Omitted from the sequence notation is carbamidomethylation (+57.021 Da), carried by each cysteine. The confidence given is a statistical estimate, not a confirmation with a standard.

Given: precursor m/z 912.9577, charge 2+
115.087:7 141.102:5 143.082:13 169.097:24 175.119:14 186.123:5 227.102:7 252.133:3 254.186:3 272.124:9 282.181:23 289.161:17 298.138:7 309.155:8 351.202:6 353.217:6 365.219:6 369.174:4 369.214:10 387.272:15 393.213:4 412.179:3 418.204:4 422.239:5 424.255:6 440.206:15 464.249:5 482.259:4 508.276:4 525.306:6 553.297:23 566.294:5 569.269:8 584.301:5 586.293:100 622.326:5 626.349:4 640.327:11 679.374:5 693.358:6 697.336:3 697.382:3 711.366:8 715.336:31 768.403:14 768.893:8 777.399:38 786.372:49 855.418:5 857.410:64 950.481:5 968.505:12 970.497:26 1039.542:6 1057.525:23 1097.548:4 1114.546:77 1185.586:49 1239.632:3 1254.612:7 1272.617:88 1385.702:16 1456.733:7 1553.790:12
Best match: AAEPALSAGSLAAEPAENR
ID confidence: very strong, 99%
PTMs: none | Precursor error: -0.3 ppm | Residues the ladder does not order: P15-A16
Ion assignments:
| m/z | ion |
|---|---|
| 175.119 | y1 +R |
| 289.161 | y2 +N |
| 418.204 | y3 +E |
| 586.293 | y5 +PA |
| 715.336 | y6 +E |
| 786.372 | y7 +A |
| 857.410 | y8 +A |
| 970.497 | y9 +L |
| 1057.525 | y10 +S |
| 1114.546 | y11 +G |
| 1185.586 | y12 +A |
| 1272.617 | y13 +S |
| 1385.702 | y14 +L |
| 693.358 | y14++ |
| 1456.733 | y15 +A |
| 1553.790 | y16 +P |
| 777.399 | y16++ |
| 143.082 | b2 +AA |
| 272.124 | b3 +E |
| 369.174 | b4 +P |
| 553.297 | b6 +AL |
| 640.327 | b7 +S |
| 711.366 | b8 +A |
| 855.418 | b10 +GS |
| 968.505 | b11 +L |
| 1039.542 | b12 +A |
| 1239.632 | b14 +AE |
| 569.269 | y5-NH3 |
| 1254.612 | y13-H2O |
| 768.893 | y16-NH3++ |
| 115.087 | a2 |
| 525.306 | a6 |
| 141.102 | internal PA-CO |
| 169.097 | internal PA |
| 227.102 | internal EP |
| 282.181 | internal PAL |
| 298.138 | internal AEP |
| 369.214 | internal PALS |
| 412.179 | internal PAEN |

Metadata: The sample derives from Homo sapiens. These are HCD spectra.